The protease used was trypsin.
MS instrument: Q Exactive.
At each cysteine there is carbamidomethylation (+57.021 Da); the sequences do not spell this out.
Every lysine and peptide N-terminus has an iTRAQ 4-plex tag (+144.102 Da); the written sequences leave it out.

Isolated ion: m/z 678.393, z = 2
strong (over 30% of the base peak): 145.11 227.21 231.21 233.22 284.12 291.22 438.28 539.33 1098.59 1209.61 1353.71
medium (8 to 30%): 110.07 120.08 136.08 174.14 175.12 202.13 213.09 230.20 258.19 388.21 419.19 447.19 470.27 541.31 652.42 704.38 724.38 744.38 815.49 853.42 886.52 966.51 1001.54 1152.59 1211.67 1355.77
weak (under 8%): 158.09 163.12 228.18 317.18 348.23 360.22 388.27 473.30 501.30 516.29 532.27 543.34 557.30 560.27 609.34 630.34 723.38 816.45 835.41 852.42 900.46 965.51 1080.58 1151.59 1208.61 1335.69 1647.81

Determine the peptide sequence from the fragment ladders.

Precursor: m/z 678.393; charge: 2+; neutral mass: 1354.771 Da.

Stepping through the y ions from the C-terminus, beginning from water plus a proton (19.018):
y1 291.22: +272.20 = K(+144.10)
y2 438.28: +147.06 = F
y3 539.33: +101.05 = T
y4 652.42: +113.09 = L/I
y6 886.52: +234.10 = a gap consistent with A + Y, or F + S, or H + P
y7 1001.54: +115.02 = D
y8 1098.59: +97.05 = P
From the last y ion up to MH+: 257.19 = L/I with the terminal +144.10

With a proton (1.007) as the starting point, the b ladder from the N-terminus reads:
b1 258.19: +257.18 = L/I with the terminal +144.10
b3 470.27: +212.08 = a gap consistent with D + P
b4 541.31: +71.04 = A
b5 704.38: +163.07 = Y

Record: peptide LPDAYITFK, matched; mass 1354.774 Da, calculated. Telling L from I takes more than these masses.

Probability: 0.99
Peak annotations: 291.22 -> y1 | 438.28 -> y2 | 539.33 -> y3 | 652.42 -> y4 | 886.52 -> y6 | 1001.54 -> y7 | 1098.59 -> y8 | 258.19 -> b1 | 470.27 -> b3 | 541.31 -> b4 | 704.38 -> b5 | 1080.58 -> y8-H2O | 230.20 -> a1 | 284.12 -> internal-PDA | 447.19 -> internal-PDAY | 560.27 -> internal-PDAYI | 120.08 -> imm F | 136.08 -> imm Y | 145.11 -> intact tag